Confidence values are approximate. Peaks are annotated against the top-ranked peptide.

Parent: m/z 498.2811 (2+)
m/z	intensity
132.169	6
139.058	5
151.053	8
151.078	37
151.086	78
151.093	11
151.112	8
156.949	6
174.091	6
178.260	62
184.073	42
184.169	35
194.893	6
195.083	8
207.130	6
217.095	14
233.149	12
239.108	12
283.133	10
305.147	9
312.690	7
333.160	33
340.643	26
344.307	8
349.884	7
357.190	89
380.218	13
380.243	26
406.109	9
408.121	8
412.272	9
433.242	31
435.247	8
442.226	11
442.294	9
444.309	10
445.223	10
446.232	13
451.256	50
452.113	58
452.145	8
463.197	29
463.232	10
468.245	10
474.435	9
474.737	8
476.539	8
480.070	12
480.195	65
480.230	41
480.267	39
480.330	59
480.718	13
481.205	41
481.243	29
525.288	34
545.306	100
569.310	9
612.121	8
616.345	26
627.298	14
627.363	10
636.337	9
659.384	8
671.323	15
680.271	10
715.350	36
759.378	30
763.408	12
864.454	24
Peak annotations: 233.149 (y2); 380.218 (y3); 451.256 (y4); 636.337 (y6); 545.306 (b5); 616.345 (b6); 763.408 (b7); 864.454 (b8); 433.242 (y4-H2O)
Suggested sequence: VFLGQAFTI
How sure: near certain, 98%
Competing matches: none
Modifications: none
Calculated mass: 994.5488 Da
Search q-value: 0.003
Protein: Derlin-2 (DERL2, Q9GZP9)
Position in protein: 118-126
Neutral mass: 994.548 Da
Stretches of unproven order: V1-L3, G4-Q5

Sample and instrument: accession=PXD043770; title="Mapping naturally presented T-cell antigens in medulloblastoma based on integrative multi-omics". The sample was prepared from Homo sapiens. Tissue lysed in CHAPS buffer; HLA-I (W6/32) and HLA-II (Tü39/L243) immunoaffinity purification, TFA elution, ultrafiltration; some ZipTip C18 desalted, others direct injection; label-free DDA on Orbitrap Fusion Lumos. Conditions of this sample: material: brain tumor tissue; clinical group: medulloblastoma; extract: HLA class I immunoprecipitation (W6/32). The analysis was done without digesting the sample with a protease. The fragmentation method was CID, and the measurements were made on Orbitrap Fusion Lumos.